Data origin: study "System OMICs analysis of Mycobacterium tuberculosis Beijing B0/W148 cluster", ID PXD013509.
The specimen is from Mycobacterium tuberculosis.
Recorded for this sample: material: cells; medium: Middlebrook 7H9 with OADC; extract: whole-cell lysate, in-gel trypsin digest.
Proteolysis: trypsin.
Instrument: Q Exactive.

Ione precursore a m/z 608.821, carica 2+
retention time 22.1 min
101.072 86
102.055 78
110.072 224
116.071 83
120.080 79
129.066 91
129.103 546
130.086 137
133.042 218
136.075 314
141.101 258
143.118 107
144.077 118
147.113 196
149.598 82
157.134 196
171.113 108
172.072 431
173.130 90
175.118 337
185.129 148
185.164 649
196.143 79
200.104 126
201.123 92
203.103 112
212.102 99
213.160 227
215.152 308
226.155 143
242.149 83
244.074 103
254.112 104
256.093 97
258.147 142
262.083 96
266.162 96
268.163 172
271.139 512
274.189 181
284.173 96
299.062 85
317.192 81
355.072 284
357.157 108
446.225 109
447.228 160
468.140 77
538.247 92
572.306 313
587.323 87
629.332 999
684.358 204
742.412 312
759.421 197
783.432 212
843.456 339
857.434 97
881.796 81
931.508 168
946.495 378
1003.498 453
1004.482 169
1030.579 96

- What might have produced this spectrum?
  NGVYVTGLEHK (secure, 99%)

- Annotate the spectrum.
  129.103 (y1-H2O), 271.139 (b3), 172.072 (b2), 946.495 (y8), 136.075 (imm Y), 110.072 (imm H), 783.432 (y7), 684.358 (y6), 147.113 (y1), 130.086 (y1-NH3), 144.077 (a2), 254.112 (b3-NH3), 266.162 (y2-H2O), 284.173 (y2), 102.055 (imm E)

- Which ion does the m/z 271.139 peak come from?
  You are looking at b3 at m/z 271.139, which corresponds to the first 3 residues (NGV), charge 1+.

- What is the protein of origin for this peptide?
  Broad-specificity linear acyl-CoA dehydrogenase FadE5 (acrC_2, A0AA44RKQ6), residues 248 to 258; the same sequence is also encoded elsewhere (other genes: 1).

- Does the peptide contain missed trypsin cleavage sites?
  There are none.

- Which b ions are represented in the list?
  b2 and b3.